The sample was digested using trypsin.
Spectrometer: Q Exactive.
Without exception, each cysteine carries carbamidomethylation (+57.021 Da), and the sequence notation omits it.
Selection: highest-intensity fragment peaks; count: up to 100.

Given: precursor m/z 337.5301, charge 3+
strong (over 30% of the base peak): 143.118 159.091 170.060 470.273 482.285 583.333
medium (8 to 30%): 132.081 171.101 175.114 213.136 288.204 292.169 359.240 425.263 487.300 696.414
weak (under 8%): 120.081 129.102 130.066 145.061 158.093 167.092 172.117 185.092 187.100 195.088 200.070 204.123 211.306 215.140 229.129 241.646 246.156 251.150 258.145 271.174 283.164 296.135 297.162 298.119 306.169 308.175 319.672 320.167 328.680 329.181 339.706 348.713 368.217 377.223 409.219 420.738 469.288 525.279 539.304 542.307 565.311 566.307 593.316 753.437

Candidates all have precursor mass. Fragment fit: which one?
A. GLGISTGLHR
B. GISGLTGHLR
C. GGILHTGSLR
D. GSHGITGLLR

Answer: B (GISGLTGHLR). Count the b and y ions that match: 7 for A, 13 for B, 1 for C and 2 for D.

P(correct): 0.99
Fragment ions: 143.118 [a(2)], 583.333 [y(5)], 482.285 [y(4)], 292.169 [y(5)(2+)], 288.204 [y(2)], 213.136 [y(3)(2+)], 425.263 [y(3)], 696.414 [y(6)], 145.061 [int SG], 566.307 [y(5)-17], 753.437 [y(7)], 258.145 [b(3)], 296.135 [int TGH], 241.646 [y(4)(2+)], 368.217 [y(7)-18(2+)], 377.223 [y(7)(2+)], 348.713 [y(6)(2+)], 158.093 [y(1)-17], 195.088 [int GH], 283.164 [y(5)-18(2+)], 420.738 [y(8)(2+)], 329.181 [int GLTG], 409.219 [int LTGH], 215.140 [int LT], 339.706 [y(6)-18(2+)], 167.092 [int GH-28], 251.150 [int HL], 271.174 [y(2)-17]